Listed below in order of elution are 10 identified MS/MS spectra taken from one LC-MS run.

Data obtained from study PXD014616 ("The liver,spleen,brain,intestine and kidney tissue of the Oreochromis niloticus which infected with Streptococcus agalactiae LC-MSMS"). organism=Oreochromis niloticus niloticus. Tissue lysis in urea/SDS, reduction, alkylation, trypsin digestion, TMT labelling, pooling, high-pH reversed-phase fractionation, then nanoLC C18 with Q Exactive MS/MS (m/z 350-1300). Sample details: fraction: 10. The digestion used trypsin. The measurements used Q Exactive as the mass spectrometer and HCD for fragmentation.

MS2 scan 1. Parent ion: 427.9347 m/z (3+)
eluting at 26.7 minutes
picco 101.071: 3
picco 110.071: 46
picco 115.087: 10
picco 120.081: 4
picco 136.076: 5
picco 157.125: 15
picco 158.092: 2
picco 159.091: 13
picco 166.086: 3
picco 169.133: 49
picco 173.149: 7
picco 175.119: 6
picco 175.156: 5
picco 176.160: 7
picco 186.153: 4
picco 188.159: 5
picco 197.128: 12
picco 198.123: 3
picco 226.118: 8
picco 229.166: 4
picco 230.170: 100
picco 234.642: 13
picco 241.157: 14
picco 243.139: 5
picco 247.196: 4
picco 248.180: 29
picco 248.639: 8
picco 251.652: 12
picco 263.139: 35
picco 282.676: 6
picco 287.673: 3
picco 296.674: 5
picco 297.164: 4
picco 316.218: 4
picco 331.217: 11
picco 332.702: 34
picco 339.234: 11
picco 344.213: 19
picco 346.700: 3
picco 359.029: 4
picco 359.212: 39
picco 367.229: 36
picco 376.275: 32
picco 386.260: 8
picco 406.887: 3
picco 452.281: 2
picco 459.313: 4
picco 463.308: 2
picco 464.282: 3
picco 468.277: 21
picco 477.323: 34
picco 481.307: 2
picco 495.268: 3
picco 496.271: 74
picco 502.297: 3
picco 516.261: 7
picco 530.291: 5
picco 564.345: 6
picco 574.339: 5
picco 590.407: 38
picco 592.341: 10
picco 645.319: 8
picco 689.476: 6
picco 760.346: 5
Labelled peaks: y1 +K(tmt) 376.275, y2 +T 477.323, y3 +L 590.407, y4 +V 689.476, b1 +(tmt)-E 359.212, b2 +H 496.271, b2++ 248.639, b3++ +P 297.164, b4++ +V 346.700, y2-H2O 459.313, a1 331.217, a2 468.277, H immonium 110.071, tag ion 230.170
Hits:
1. (tmt)-EHPVLTK(tmt), secure
Precursor mass error: -2.8 ppm
Observed mass: 1280.782 Da
Residues the ladder does not order: none

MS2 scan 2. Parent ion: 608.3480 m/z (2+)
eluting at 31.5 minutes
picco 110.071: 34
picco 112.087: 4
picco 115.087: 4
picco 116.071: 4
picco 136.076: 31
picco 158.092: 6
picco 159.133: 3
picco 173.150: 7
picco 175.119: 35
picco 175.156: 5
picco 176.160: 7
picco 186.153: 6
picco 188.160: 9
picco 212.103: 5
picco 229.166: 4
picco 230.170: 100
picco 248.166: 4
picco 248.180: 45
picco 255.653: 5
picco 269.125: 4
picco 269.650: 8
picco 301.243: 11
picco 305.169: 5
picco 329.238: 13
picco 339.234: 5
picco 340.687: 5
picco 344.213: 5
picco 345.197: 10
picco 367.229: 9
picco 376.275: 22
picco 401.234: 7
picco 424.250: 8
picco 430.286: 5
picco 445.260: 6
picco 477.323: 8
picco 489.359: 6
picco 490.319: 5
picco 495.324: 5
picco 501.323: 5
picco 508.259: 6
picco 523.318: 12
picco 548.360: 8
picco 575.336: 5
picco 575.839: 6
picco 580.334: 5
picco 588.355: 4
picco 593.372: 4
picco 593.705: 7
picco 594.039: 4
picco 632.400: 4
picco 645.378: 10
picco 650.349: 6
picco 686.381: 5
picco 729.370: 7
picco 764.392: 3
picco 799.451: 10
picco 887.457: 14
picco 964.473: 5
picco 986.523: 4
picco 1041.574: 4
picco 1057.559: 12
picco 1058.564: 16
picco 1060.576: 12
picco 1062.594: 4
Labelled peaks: y1 +R 175.119, y9 887.457, b1 +(tmt)-V 329.238, b2 +T 430.286, b3 +A 501.323, b4 +S 588.355, b5 +G 645.378, b7 +PG 799.451, b9 +LE 1041.574, y1-NH3 158.092, a1 301.243, R-NH3 immonium 112.087, tag ion 230.170
Hits:
1. (tmt)-VTASGPGLER, secure
Precursor mass error: -0.6 ppm
Observed mass: 1214.681 Da
Residues the ladder does not order: P6-G7, L8-E9

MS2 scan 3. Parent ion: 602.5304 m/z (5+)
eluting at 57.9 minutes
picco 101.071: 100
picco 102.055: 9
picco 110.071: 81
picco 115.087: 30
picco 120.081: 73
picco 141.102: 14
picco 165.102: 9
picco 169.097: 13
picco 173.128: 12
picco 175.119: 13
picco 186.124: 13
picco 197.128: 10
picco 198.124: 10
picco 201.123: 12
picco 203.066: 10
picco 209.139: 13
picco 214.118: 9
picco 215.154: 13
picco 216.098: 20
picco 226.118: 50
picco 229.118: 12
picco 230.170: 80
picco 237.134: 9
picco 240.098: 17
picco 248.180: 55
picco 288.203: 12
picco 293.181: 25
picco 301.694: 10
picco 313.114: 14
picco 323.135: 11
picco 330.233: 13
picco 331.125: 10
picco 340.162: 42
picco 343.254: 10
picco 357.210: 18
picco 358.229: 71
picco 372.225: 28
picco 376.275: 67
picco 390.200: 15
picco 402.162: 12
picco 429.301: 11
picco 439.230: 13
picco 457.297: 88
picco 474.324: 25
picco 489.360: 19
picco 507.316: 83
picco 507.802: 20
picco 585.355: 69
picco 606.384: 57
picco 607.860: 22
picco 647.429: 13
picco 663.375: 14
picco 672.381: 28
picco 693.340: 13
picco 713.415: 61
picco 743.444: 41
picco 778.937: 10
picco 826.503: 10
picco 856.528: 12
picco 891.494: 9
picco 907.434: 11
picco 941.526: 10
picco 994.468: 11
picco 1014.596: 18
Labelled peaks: y1 +K(tmt) 376.275, y2 +M 507.316, y3 +V 606.384, y4 +H 743.444, y4++ 372.225, y5 +L 856.528, y7 +GT 1014.596, y7++ 507.802, y9++ +TV 607.860, y10++ +E 672.381, y12++ +NV 778.937, y14++ +PQ 891.494, b1 +(tmt)-Q 358.229, b2 +V 457.297, b3 +Q 585.355, b4 +Q 713.415, b5 +L 826.503, b6 +D 941.526, y10-H2O++ 663.375, a1 330.233, a2 429.301, int AP-CO 141.102, int AP 169.097, int TV-CO 173.128, int NV-CO 186.124, int PQ-CO 198.124, int TV 201.123, int DS 203.066, int HV-CO 209.139, int NV 214.118, int SQ 216.098, int PQ 226.118, int LD 229.118, int HV 237.134, int DSQ-H2O 313.114, int DSQ 331.125, int PQN 340.162, int DSQA 402.162, int PQNV 439.230, Q immonium 101.071, E immonium 102.055, H immonium 110.071, tag ion 230.170
Hits:
1. (tmt)-QVQQLDSQAPQNVETVGTLHVMK(tmt), secure
Precursor mass error: -0.3 ppm
Observed mass: 3007.616 Da
Residues the ladder does not order: S7-A9, P10-Q11, N12-V13, T15-V16, G17-T18

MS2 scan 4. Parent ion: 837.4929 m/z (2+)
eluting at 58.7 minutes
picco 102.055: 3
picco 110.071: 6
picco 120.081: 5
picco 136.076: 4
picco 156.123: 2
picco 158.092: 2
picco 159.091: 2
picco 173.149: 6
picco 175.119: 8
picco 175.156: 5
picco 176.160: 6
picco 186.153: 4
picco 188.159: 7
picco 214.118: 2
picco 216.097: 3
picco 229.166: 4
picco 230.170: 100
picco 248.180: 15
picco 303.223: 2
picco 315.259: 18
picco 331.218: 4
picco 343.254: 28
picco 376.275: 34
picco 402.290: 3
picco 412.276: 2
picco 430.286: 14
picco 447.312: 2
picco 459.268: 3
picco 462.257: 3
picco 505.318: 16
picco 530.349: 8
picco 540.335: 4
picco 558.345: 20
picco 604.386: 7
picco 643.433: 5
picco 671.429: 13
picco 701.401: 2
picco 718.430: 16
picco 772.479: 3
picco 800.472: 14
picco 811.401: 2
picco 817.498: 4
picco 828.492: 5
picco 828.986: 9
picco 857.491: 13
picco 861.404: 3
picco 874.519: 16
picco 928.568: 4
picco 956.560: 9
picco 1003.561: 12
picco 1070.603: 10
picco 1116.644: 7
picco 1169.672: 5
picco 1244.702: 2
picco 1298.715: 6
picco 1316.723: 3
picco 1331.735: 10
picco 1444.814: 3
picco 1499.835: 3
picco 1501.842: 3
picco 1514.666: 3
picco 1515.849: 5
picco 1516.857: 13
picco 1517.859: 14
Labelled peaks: y1 +K(tmt) 376.275, y2 +E 505.318, y3 +V 604.386, y4 +N 718.430, y5 +V 817.498, y6 +G 874.519, y7 +E 1003.561, y8 +L 1116.644, y9 +Q 1244.702, y10 +S 1331.735, b1 +(tmt)-L 343.254, b2 +S 430.286, b3 +Q 558.345, b4 +L 671.429, b5 +E 800.472, b6 +G 857.491, b7 +V 956.560, b8 +N 1070.603, b9 +V 1169.672, b10 +E 1298.715, y4-NH3 701.401, b2-H2O 412.276, b3-H2O 540.335, a1 315.259, a2 402.290, a3 530.349, a4 643.433, a5 772.479, a7 928.568, precursor-H2O++ 828.492, precursor-NH3++ 828.986, int VN 214.118, int SQ 216.097, E immonium 102.055, tag ion 230.170
Hits:
1. (tmt)-LSQLEGVNVEK(tmt), secure
Precursor mass error: -3.2 ppm
Observed mass: 1672.971 Da
Residues the ladder does not order: none

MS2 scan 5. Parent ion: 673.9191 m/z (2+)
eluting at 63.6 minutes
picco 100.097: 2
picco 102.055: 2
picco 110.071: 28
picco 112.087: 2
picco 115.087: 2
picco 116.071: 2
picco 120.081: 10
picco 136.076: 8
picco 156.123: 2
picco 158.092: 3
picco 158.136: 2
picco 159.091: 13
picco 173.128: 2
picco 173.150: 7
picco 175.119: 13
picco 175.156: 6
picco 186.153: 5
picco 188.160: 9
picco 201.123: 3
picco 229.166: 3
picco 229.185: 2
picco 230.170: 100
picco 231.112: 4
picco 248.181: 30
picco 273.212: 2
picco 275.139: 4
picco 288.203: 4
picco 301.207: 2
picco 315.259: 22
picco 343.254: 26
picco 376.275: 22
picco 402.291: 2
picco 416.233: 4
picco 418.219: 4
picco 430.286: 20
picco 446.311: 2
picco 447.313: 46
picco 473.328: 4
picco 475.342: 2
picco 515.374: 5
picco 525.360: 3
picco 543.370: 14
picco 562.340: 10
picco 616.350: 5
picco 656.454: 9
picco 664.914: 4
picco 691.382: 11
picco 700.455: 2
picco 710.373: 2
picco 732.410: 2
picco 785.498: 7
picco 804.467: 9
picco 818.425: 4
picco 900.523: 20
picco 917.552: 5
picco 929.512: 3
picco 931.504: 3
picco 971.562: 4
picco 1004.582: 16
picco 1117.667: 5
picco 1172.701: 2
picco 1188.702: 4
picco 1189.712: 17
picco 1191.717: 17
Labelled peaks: y1 +K(tmt) 376.275, y2 +A 447.313, y3 +D 562.340, y4 +E 691.382, y5 +L 804.467, y6 +L 917.552, y7 +S 1004.582, b1 +(tmt)-I 343.254, b2 +S 430.286, b3 +L 543.370, b4 +L 656.454, b5 +E 785.498, b6 +D 900.523, b7 +A 971.562, b3-H2O 525.360, a1 315.259, a2 402.291, a3 515.374, precursor-H2O++ 664.914, int SL-CO 173.128, int SL 201.123, E immonium 102.055, tag ion 230.170
Hits:
1. (tmt)-ISLLEDAK(tmt), secure
Precursor mass error: +1.0 ppm
Observed mass: 1345.824 Da
Residues the ladder does not order: none

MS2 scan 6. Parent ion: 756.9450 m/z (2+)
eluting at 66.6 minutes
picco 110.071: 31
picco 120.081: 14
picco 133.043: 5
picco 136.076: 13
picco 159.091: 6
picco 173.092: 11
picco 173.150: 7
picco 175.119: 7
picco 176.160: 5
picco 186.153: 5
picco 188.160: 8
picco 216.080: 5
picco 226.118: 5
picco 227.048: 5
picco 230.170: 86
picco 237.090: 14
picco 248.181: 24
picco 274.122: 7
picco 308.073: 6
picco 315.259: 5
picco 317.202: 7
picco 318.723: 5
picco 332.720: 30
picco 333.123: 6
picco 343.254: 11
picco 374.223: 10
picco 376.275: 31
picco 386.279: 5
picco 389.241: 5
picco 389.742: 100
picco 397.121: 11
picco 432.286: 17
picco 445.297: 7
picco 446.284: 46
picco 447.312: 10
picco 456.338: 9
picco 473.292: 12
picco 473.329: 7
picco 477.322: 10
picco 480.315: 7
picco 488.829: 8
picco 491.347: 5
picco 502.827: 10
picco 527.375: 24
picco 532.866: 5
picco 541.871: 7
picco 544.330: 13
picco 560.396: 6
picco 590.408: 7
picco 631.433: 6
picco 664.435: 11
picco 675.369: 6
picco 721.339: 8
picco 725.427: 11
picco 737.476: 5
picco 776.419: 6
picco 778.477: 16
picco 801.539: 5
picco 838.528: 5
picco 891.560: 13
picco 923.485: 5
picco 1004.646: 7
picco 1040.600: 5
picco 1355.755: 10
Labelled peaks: y1 +K(tmt) 376.275, y2 +T 477.322, y3 +L 590.408, y4 +F 737.476, y5 +T 838.528, y7 +AM 1040.600, b1 +(tmt)-S 317.202, b2 +G 374.223, b3 +V 473.292, b4 +A 544.330, b5 +M 675.369, b6 +T 776.419, b7 +F 923.485, a3 445.297, F immonium 120.081, tag ion 230.170
Hits:
1. (tmt)-SGVAMTFLTK(tmt), secure
Precursor mass error: -2.2 ppm
Observed mass: 1511.875 Da
Residues the ladder does not order: none

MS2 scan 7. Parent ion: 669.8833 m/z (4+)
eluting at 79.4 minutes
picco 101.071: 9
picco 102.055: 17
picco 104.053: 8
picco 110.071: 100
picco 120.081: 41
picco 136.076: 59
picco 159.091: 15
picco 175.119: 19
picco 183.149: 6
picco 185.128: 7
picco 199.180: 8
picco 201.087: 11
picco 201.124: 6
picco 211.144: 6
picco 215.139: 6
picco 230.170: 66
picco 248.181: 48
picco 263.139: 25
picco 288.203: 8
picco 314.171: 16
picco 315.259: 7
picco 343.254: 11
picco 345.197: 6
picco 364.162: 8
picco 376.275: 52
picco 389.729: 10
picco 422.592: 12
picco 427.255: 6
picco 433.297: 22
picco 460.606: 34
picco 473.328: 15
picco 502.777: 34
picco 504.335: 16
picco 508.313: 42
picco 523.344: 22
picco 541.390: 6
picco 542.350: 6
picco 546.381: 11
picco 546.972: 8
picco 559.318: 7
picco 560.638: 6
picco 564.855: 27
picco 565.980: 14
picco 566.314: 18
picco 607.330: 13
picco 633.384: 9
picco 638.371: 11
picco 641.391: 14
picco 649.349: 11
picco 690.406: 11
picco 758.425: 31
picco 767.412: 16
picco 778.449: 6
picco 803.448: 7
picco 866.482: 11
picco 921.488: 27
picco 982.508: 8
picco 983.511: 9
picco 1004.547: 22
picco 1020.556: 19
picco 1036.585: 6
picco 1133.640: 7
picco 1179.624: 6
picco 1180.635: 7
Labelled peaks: y1 +K(tmt) 376.275, y2 +Q 504.335, y3 +H 641.391, y4 +H 778.449, y4++ 389.729, y6 +PE 1004.547, y6++ 502.777, y7++ +I 559.318, b1 +(tmt)-L 343.254, b3 +AQ 542.350, b5 +SE 758.425, b6 +Y 921.488, b7 +V 1020.556, b8 +L 1133.640, a1 315.259, int LAE 314.171, int PEH 364.162, int LLAE 427.255, Q immonium 101.071, E immonium 102.055, H immonium 110.071, Y immonium 136.076, tag ion 230.170
Hits:
1. (tmt)-LAQSEYVLLAEIIPEHHQK(tmt), secure
Precursor mass error: -0.4 ppm
Observed mass: 2675.504 Da
Residues the ladder does not order: A2-Q3, S4-E5, L9-I12, P14-E15

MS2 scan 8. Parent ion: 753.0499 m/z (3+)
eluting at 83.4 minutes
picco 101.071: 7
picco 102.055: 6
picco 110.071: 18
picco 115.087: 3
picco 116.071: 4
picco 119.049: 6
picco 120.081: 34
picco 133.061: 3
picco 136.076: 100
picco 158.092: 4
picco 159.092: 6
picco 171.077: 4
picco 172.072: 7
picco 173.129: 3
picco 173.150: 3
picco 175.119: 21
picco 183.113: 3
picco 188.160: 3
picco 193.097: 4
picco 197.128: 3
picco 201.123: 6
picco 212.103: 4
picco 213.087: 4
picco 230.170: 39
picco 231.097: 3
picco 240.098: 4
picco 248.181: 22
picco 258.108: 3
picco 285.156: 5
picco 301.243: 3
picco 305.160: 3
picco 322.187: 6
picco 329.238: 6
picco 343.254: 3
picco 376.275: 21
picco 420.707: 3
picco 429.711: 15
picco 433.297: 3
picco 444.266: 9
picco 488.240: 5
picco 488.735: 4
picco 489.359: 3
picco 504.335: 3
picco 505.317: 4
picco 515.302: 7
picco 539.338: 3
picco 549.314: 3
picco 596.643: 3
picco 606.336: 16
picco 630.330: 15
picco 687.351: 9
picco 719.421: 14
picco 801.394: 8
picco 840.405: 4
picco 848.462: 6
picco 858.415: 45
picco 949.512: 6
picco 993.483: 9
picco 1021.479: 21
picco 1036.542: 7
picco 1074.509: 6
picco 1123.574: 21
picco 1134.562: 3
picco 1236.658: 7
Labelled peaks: y1 +R 175.119, y2 +F 322.187, y4 +NL 549.314, y5 +G 606.336, y6 +L 719.421, y7 +E 848.462, y8 +T 949.512, y9 +S 1036.542, y10 +S 1123.574, y11 +I 1236.658, b1 +(tmt)-V 329.238, b2 +D 444.266, b3 +A 515.302, b4 +D 630.330, b5 +G 687.351, b6 +N 801.394, b7 +G 858.415, b8 +Y 1021.479, b9 +I 1134.562, y1-NH3 158.092, y2-NH3 305.160, b7-H2O 840.405, a1 301.243, a8 993.483, int GN 172.072, int IS-CO 173.129, int IS-H2O 183.113, int IS 201.123, int TE-H2O 213.087, int TE 231.097, int LGN 285.156, E immonium 102.055, F immonium 120.081, Y immonium 136.076, tag ion 230.170
Hits:
1. (tmt)-VDADGNGYISSTELGNLFR, secure
Precursor mass error: +2.4 ppm
Observed mass: 2256.128 Da
Residues the ladder does not order: N16-L17

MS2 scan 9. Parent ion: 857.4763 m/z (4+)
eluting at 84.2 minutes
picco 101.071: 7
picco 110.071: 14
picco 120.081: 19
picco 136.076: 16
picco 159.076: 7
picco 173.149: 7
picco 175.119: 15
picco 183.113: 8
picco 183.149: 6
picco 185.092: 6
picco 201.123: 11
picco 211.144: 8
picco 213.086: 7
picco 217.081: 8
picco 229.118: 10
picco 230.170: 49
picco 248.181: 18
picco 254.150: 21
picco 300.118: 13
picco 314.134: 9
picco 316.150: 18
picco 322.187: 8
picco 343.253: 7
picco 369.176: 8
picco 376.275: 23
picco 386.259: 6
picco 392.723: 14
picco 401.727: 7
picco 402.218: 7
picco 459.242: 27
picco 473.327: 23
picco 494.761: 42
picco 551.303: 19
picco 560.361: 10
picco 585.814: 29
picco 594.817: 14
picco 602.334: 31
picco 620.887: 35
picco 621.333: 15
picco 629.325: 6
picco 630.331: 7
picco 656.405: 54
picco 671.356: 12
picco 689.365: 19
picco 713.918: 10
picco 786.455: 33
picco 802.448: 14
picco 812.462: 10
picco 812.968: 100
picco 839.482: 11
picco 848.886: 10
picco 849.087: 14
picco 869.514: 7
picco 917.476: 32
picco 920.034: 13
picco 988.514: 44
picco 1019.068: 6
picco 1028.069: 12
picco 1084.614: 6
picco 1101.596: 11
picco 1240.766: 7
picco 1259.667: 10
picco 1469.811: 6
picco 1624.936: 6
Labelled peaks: y1 +K(tmt) 376.275, y2 +P 473.327, y3 +S 560.361, y5 +PE 786.455, y7 +PK(tmt) 1240.766, y7++ 620.887, y8++ +A 656.405, y9++ +D 713.918, y11 +PT 1624.936, y11++ 812.968, y12++ +L 869.514, y13++ +T 920.034, y15++ +SE 1028.069, y16++ +L 1084.614, y24++ 1469.811, b2 +(tmt)-GD 402.218, b4 +SI 602.334, b5 +S 689.365, b6 +L 802.448, b7 +D 917.476, b8 +A 988.514, b9 +L 1101.596, b11 +SA 1259.667, y15-H2O++ 1019.068, b5-H2O 671.356, int SA 159.076, int SI-H2O 183.113, int LP-CO 183.149, int SP 185.092, int SI 201.123, int LP 211.144, int SE 217.081, int LD 229.118, int PTD 314.134, int DSI 316.150, int PTDAPK(tmt) 839.482, tag ion 230.170
Hits:
1. (tmt)-GDSISLDALSALSETLPTDAPK(tmt)PESPK(tmt), secure
Precursor mass error: +0.3 ppm
Observed mass: 3425.876 Da
Residues the ladder does not order: G1-D2, S10-A11, S13-E14, P17-T18, P21-K22, P23-E24

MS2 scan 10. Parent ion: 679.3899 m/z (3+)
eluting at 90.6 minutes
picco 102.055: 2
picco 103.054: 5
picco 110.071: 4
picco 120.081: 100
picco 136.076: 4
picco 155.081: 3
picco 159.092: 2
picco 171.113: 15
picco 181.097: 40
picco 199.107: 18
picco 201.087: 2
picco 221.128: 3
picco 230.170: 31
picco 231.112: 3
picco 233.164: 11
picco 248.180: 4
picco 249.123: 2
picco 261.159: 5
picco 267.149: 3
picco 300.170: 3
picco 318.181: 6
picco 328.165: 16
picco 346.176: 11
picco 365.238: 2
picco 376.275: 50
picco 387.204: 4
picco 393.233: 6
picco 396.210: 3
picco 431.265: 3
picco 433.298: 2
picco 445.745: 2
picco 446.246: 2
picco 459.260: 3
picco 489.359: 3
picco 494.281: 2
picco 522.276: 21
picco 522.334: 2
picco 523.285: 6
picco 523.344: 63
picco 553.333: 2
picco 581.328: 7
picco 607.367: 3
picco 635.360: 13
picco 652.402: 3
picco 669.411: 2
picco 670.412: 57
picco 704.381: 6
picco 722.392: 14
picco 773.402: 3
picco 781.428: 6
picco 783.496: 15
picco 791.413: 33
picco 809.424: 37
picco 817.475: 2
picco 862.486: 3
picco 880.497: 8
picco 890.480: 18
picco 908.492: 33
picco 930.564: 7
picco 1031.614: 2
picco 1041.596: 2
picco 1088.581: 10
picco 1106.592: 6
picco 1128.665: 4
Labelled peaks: y1 +K(tmt) 376.275, y2 +F 523.344, y3 +F 670.412, y4 +L 783.496, y5 +F 930.564, y6 +T 1031.614, y7 +P 1128.665, b1 +(tmt)-Y 393.233, b2 +E 522.276, b3 +I 635.360, b4 +S 722.392, b5 +S 809.424, b6 +V 908.492, b8 +PT 1106.592, y3-H2O 652.402, b4-H2O 704.381, b5-H2O 791.413, b6-H2O 890.480, b8-H2O 1088.581, a1 365.238, a2 494.281, a3 607.367, a5 781.428, a6 880.497, int PT-CO 171.113, int PT-H2O 181.097, int PT 199.107, int TF-CO 221.128, int TF-H2O 231.112, int FL-CO 233.164, int TF 249.123, int FL 261.159, int PTF-H2O 328.165, int PTF 346.176, int PTFL 459.260, E immonium 102.055, F immonium 120.081, Y immonium 136.076, tag ion 230.170
Hits:
1. (tmt)-YEISSVPTFLFFK(tmt), secure
Precursor mass error: +2.1 ppm
Observed mass: 2035.148 Da
Residues the ladder does not order: none